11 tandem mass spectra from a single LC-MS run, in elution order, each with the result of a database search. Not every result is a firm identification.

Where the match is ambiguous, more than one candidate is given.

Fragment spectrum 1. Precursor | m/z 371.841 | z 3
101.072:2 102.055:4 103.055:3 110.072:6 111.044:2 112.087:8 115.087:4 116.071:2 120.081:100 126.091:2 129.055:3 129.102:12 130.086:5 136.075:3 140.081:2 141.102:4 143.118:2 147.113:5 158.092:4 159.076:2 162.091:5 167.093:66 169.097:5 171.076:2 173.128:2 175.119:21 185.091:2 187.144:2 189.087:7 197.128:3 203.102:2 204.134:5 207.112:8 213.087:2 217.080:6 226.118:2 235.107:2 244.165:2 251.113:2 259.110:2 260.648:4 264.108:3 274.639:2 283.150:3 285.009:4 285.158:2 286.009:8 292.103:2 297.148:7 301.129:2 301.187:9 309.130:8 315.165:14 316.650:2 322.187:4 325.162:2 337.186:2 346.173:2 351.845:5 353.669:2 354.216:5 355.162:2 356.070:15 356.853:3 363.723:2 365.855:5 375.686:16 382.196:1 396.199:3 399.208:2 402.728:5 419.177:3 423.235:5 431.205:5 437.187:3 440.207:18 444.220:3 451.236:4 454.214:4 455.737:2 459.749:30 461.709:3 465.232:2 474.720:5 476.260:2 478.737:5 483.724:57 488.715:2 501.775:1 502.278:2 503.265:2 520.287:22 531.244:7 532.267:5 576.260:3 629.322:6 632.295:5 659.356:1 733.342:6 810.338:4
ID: FSETTGC[+57.0215]RR
Confidence: high
Could also be: none
Fragment annotation: 175.12 (y1), 274.64 (y4(2+)), 325.16 (y5(2+)), 375.69 (y6(2+)), 440.21 (y7(2+)), 483.72 (y8(2+)), 235.11 (b2), 158.09 (y1-NH3), 531.24 (y4-NH3), 632.30 (y5-NH3), 316.65 (y5-NH3(2+)), 733.34 (y6-NH3), 431.21 (y7-H2O(2+)), 474.72 (y8-H2O(2+)), 207.11 (a2), 419.18 (int(SETT)), 102.06 (Imm-E), 112.09 (Imm-R-NH3), 120.08 (Imm-F)

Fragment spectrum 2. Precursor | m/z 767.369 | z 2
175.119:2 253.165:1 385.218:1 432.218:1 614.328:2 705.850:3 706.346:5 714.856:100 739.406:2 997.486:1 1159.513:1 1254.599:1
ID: none found

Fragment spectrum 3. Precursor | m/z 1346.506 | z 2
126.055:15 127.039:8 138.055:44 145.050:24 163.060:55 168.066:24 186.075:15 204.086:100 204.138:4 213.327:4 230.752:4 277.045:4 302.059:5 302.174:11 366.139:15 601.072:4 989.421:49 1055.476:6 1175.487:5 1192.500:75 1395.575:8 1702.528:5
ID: unidentified

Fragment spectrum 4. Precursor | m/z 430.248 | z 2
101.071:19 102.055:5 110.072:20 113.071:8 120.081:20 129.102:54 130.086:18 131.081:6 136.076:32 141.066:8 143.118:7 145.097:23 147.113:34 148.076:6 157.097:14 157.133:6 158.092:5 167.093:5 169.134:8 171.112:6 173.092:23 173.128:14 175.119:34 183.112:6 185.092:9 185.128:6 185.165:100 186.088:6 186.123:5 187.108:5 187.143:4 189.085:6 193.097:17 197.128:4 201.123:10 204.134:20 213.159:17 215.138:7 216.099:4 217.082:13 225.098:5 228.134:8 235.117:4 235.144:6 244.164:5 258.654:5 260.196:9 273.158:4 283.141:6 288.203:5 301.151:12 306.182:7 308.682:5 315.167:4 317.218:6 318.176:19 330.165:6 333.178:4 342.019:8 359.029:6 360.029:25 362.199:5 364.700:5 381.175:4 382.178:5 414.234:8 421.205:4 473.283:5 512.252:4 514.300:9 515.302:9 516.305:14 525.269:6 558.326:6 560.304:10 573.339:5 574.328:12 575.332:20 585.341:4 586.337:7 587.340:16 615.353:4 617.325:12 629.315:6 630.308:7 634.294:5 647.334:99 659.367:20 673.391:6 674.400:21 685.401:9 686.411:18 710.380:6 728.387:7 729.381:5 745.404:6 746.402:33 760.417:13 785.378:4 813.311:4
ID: VISELNGK
Confidence: high
Could also be: none
Fragment annotation: 147.11 (y1), 204.13 (y2), 318.18 (y3), 560.30 (y5), 647.33 (y6), 760.42 (y7), 213.16 (b2), 129.10 (y1-H2O), 130.09 (y1-NH3), 186.12 (y2-H2O), 187.11 (y2-NH3), 301.15 (y3-NH3), 414.23 (y4-NH3), 630.31 (y6-NH3), 315.17 (y6-H2O(2+)), 185.17 (a2), 330.17 (int(ISE)), 102.06 (Imm-E)

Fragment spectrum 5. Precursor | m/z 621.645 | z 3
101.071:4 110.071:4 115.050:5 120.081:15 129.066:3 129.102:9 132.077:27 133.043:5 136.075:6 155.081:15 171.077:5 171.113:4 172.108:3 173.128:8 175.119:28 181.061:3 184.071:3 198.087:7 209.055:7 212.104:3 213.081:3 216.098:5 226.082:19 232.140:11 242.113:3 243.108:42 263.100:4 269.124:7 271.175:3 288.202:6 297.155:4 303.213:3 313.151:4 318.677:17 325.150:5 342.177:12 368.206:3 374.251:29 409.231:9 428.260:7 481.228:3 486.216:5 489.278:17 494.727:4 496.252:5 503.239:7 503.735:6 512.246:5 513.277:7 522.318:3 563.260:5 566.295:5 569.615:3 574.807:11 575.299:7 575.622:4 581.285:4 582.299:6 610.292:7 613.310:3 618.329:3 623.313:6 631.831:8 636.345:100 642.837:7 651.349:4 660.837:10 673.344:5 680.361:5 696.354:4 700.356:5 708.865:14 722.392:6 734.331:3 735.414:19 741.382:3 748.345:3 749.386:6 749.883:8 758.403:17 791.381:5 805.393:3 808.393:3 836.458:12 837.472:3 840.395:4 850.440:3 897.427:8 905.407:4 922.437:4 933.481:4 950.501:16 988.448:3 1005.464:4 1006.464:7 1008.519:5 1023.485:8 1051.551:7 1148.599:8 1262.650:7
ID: not identified

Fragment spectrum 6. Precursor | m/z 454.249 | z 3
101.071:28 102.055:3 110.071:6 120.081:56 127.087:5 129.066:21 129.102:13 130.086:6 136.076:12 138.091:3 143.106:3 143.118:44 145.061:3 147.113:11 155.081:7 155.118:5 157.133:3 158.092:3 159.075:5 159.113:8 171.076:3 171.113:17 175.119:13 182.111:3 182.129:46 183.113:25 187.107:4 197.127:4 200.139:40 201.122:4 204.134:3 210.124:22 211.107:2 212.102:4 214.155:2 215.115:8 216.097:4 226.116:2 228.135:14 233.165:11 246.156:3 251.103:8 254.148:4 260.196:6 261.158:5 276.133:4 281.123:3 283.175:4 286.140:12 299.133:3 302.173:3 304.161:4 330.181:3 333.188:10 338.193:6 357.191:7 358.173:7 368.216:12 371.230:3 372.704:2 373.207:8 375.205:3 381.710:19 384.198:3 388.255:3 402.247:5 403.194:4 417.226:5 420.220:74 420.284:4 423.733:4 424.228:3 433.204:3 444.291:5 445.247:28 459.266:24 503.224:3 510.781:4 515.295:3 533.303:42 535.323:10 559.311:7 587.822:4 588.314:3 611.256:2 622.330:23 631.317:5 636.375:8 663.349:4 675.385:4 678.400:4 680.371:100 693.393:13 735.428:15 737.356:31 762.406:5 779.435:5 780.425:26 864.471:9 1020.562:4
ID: AKPTGNGIYINGR
Confidence: low
Could also be: none
Fragment annotation: 175.12 (y1), 459.27 (y4), 622.33 (y5), 368.22 (y6(2+)), 200.14 (b2), 228.14 (b5(2+)), 158.09 (y1-NH3), 215.12 (y2-NH3), 182.13 (b2-H2O), 183.11 (b2-NH3), 136.08 (Imm-Y)
Likely interfering peptide: GASGTFQLK (2+, m/z 454.75): 129.07 (b2), 147.11 (y1), 216.10 (b3), 260.20 (y2), 388.26 (y3), 535.32 (y4), 636.38 (y5), 693.39 (y6), 780.43 (y7)

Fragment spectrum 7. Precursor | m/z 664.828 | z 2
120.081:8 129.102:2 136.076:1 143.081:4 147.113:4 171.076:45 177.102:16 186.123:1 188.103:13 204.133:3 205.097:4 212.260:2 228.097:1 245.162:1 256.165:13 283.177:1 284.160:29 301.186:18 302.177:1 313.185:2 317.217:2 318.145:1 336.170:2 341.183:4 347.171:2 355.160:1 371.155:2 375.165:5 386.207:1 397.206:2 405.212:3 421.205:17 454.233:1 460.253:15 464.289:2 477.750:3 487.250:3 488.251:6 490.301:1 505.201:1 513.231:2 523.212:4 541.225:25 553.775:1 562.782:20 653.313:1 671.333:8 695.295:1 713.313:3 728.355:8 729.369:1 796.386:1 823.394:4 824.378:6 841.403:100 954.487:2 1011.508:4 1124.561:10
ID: unassigned

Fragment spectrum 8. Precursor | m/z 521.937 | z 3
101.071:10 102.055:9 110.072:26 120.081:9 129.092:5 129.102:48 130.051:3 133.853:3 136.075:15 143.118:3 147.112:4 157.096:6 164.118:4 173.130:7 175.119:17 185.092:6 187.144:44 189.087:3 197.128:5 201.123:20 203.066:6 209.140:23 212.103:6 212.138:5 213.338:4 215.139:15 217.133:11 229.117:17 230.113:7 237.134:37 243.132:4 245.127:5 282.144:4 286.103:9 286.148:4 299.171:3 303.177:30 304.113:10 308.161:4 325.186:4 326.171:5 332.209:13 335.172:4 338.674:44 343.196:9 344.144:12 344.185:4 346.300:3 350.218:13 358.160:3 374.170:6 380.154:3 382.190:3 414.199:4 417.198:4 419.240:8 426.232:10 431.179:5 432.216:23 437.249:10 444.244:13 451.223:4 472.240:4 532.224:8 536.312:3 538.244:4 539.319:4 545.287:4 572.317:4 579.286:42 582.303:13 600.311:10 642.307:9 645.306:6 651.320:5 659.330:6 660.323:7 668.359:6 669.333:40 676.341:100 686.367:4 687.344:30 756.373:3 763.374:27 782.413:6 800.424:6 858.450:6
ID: not identified

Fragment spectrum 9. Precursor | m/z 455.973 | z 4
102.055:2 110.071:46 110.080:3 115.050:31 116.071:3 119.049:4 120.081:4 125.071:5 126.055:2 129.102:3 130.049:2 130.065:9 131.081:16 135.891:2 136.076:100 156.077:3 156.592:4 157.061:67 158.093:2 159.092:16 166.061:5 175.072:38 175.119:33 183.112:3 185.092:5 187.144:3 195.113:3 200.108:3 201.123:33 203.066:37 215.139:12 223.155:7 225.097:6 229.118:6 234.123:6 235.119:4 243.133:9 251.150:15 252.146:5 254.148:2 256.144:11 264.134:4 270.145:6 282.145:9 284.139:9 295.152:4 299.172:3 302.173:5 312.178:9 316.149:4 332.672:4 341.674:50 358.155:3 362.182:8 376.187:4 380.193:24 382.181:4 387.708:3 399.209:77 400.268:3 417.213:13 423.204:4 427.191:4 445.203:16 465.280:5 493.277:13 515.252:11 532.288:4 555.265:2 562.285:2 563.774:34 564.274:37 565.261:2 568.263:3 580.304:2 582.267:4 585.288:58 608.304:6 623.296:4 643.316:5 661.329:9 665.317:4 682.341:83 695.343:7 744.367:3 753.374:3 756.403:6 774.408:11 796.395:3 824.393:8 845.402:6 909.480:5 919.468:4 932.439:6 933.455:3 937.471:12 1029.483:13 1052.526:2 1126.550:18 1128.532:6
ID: unidentified

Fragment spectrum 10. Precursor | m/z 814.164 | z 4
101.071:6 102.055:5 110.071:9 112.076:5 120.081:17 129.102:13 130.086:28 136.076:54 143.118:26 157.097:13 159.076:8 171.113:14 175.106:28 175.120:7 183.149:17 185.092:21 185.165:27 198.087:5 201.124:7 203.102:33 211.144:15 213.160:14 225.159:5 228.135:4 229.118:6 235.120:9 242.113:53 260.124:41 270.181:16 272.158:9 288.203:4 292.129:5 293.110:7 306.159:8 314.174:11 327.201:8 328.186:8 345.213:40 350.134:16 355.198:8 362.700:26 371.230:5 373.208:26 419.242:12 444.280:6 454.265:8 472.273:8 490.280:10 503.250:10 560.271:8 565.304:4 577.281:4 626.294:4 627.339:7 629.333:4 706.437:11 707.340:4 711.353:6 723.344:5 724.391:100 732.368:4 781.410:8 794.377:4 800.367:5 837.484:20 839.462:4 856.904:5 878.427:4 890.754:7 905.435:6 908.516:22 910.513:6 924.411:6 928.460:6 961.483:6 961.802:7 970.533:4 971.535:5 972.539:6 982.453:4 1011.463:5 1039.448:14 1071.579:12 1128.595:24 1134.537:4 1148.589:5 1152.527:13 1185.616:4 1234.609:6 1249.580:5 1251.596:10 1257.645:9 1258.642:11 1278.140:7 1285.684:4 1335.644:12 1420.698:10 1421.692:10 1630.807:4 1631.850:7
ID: no peptide assigned

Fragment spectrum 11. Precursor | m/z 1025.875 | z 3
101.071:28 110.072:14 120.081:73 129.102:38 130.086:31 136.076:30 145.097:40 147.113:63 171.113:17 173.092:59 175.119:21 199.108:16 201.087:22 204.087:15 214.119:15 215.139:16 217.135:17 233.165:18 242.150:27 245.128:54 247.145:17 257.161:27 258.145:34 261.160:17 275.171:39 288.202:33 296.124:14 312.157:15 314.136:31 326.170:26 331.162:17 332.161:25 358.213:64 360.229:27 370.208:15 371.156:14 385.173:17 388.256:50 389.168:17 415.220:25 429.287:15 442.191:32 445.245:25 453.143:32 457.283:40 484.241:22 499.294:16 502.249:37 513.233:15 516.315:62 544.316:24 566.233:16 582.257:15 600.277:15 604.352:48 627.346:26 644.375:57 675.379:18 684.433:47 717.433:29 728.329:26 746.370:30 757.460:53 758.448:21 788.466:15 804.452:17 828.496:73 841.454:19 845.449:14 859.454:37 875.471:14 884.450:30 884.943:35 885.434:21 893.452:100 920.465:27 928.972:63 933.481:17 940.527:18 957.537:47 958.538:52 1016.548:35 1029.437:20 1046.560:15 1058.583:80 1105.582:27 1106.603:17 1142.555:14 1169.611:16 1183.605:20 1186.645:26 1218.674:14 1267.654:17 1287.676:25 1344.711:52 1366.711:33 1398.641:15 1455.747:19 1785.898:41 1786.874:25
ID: none found

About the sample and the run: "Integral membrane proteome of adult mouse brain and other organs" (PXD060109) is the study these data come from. The analysed material came from Mus musculus. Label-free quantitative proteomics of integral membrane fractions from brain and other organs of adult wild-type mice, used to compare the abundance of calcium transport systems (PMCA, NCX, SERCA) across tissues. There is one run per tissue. Sample details: genotype: wild type; material: bladder; extract: integral membrane fraction (carbonate-extracted); time: adult. The protein sample was treated with trypsin for digestion.